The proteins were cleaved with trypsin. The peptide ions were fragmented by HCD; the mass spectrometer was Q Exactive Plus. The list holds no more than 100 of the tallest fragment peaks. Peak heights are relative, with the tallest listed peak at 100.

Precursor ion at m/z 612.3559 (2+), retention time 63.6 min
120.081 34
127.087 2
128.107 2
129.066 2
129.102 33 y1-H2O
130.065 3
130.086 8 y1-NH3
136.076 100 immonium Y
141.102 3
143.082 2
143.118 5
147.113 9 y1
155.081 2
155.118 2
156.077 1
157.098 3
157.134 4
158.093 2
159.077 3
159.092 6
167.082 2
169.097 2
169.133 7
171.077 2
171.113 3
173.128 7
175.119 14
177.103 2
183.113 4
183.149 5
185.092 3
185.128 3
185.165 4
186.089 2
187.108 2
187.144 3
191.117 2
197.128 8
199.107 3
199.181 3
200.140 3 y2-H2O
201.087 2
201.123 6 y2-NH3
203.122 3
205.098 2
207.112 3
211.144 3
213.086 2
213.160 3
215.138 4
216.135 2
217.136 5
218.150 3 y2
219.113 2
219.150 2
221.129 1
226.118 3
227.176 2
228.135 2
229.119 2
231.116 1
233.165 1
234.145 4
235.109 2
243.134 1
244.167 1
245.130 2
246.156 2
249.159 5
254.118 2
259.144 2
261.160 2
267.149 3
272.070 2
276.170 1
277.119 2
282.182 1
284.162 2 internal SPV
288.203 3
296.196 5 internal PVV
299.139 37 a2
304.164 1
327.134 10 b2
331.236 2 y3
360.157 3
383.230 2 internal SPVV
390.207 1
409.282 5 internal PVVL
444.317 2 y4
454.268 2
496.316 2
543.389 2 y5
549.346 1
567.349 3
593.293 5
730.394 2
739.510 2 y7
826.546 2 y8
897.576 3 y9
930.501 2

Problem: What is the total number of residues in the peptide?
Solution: Peptide length = 11 residues.

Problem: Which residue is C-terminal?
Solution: K, lysine.

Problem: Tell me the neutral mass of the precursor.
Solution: The calculation (m/z − 1.00728) × 2 returns 1222.697 Da.

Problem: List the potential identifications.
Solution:
1. YYASPVVLIAK: very high, 99%

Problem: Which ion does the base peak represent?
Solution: The ion observed at m/z 136.076 is immonium Y. It represents the immonium ion of tyrosine.

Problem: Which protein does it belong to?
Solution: Lysine-arginine-ornithine-binding periplasmic protein (ACCUM_3209, A0A5S4EPJ8, Candidatus Accumulibacter), residues 107 to 117; the same sequence is also encoded elsewhere (other genes: 2).

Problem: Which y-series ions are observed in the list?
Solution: y1, y2, y3, y4, y5, y7, y8 and y9.

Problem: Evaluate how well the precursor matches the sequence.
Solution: The mass error is +0.9 ppm, as the calculated m/z is 612.3554.